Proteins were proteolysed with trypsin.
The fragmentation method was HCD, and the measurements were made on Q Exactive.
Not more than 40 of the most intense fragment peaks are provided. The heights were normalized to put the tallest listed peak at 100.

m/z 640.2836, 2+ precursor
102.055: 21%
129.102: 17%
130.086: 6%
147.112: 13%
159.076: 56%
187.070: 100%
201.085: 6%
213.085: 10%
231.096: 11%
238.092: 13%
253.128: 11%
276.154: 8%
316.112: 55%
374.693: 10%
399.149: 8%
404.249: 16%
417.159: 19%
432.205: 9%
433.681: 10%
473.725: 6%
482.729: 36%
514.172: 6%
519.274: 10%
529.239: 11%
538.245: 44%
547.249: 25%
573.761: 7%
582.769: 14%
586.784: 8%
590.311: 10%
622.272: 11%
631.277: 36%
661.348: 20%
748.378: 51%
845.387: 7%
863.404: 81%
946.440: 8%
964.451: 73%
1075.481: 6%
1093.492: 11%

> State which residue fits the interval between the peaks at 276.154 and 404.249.
The observed gap, 128.095, agrees with the residue mass of lysine (K), 128.095.

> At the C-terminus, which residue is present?
Lysine, i.e. K.

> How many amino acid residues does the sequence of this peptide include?
Residues: 12.

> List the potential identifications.
- DAETN(+0.98)ASADKEK | 0.95

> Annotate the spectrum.
187.070 [b2+]; 863.404 [y8+]; 964.451 [y9+]; 159.076 [a2+]; 316.112 [b3+]; 748.378 [y7+]; 538.245 [y10-H2O++]; 482.729 [y9++]; 631.277 [p-H2O++]; 547.249 [y10++]; 102.055 [immonium E]; 417.159 [b4+]; 129.102 [y1-H2O+]; 404.249 [y3+]; 582.769 [y11++]; 147.112 [y1+]; 1093.492 [y10+]; 231.096 [internal ET]; 374.693 [y7++]; 590.311 [y5+]; 519.274 [y4+]; 213.085 [internal ET-H2O]; 432.205 [y8++]; 399.149 [b4-H2O+]; 946.440 [y9-H2O+]; 276.154 [y2+]; 573.761 [y11-H2O++]; 845.387 [y8-H2O+]; 473.725 [y9-H2O++]; 201.085 [internal AE]; 514.172 [b5-H2O+]; 130.086 [y1-NH3+]; 1075.481 [y10-H2O+]

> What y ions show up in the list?
y1, y2, y3, y4, y5, y7, y8, y9, y10 and y11.

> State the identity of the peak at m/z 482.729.
The peak at m/z 482.729 is assigned to y9++, which represents the last 9 residues (TNASADKEK), charge 2+.

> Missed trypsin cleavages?
Yes; the enzyme missed 1, after K10.